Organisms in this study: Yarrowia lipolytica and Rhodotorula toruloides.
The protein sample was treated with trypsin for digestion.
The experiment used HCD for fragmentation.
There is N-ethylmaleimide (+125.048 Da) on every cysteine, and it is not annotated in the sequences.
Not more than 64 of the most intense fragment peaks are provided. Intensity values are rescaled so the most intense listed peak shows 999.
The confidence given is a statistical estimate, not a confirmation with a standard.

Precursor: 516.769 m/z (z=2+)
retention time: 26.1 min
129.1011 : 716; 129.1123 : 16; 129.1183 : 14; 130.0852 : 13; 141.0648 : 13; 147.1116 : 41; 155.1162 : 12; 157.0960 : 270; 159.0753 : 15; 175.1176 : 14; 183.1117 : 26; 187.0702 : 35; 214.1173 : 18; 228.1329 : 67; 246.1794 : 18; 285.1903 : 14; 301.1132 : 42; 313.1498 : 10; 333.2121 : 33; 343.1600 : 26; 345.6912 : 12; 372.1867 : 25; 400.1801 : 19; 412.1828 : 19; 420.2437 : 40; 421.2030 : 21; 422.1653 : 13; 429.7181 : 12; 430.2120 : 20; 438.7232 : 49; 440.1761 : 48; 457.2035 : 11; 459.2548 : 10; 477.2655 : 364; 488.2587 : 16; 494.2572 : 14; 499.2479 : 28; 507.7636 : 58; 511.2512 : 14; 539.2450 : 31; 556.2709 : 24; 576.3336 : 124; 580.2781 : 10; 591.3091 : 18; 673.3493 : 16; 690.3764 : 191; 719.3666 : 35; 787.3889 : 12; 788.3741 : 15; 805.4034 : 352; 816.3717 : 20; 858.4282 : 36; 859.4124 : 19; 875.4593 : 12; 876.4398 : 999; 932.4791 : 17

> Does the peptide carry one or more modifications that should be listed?
No modification to report.

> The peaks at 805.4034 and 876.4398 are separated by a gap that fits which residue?
The spacing of 71.0364 matches alanine (A), whose residue mass is 71.0371.

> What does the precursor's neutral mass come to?
(m/z − 1.00728) × 2 = 1031.523 Da.

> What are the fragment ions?
y_1 = 147.1116, y_2 = 246.1794, y_3 = 333.2121, y_4 = 420.2437, y_5 = 477.2655, y_6 = 576.3336, y_7 = 690.3764, y_7 2+ = 345.6912, y_8 = 805.4034, y_9 = 876.4398, y_9 2+ = 438.7232, y_10 2+ = 488.2587, b_2 = 157.0960, b_3 = 228.1329, b_4 = 343.1600, b_5 = 457.2035, b_6 = 556.2709, y_1-NH3 = 130.0852, y_5-H2O = 459.2548, y_7-NH3 = 673.3493, y_8-H2O = 787.3889, y_8-NH3 = 788.3741, y_9-H2O = 858.4282, y_9-NH3 = 859.4124, y_9-H2O 2+ = 429.7181, y_9-NH3 2+ = 430.2120, b_5-NH3 = 440.1761, b_6-NH3 = 539.2450, a_2 = 129.1011, prec-H2O 2+ = 507.7636, int AD-CO = 159.0753, int AD = 187.0702, int ADN = 301.1132, int VADN = 400.1801

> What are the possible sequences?
GVADNVGSSVK [near certain, 99%]
Probably co-isolated: VGGVQDSTIR [z=2] - y_1 = 175.1176, b_3 = 214.1173, y_5 = 591.3091, y_6 = 719.3666, y_8 = 875.4593, y_9 = 932.4791